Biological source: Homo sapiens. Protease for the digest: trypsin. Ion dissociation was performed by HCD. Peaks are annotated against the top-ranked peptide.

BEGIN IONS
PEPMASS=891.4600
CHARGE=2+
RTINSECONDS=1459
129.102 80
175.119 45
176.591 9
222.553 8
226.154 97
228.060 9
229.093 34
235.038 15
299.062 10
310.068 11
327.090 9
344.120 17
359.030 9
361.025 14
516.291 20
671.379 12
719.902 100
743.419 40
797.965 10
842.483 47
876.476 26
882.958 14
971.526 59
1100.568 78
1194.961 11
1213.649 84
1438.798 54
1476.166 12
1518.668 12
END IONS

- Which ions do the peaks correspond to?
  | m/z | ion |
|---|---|
| 175.119 | y1 +R |
| 516.291 | y4 +NNI |
| 743.419 | y6 +NL |
| 842.483 | y7 +V |
| 971.526 | y8 +E |
| 1100.568 | y9 +E |
| 1213.649 | y10 +L |
| 671.379 | y11++ +K |
| 1438.798 | y12 +P |
| 719.902 | y12++ |
| 229.093 | b2 +NN |
| 344.120 | b3 +D |
| 327.090 | b3-NH3 |
| 226.154 | int PK |

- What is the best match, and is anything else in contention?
  NNDPKLEEVNLNNIR, probability 0.99

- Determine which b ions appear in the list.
  b2 and b3.